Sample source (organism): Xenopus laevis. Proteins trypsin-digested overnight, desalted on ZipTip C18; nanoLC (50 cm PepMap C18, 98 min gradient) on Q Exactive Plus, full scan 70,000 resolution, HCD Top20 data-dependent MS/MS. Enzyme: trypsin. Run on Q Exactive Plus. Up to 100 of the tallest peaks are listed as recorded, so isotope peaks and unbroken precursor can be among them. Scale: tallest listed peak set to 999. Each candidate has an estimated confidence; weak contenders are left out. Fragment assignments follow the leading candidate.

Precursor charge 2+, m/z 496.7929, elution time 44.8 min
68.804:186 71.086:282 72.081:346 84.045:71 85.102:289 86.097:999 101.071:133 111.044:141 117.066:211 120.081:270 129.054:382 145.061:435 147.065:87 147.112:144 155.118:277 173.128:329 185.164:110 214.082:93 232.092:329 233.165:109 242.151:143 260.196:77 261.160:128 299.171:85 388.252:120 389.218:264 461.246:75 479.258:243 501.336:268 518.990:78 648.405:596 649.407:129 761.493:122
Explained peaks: y1 +K at 147.112 | y2 +L at 260.196 | y3 +Q at 388.252 | y4 +L at 501.336 | y5 +F at 648.405 | y6 +I at 761.493 | b2 +SG at 145.061 | b3 +S at 232.092 | b3-H2O at 214.082 | a2 at 117.066 | int IF-CO at 233.165 | int LQ at 242.151 | int IF at 261.160 | int FLQ at 389.218 | immonium Q-NH3 at 84.045 | immonium L/I at 86.097 | immonium Q at 101.071 | immonium F at 120.081 | y5 isotope at 649.407
Matches: {"SGSIFLQLK": 0.99}
Modifications: none; Calculated monoisotopic mass: 991.5702 Da; Precursor error: +1.0 ppm; Intensity explained: 61%; Cleavages seen: 7 of 8; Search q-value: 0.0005; Residues the ladder does not order: S1-G2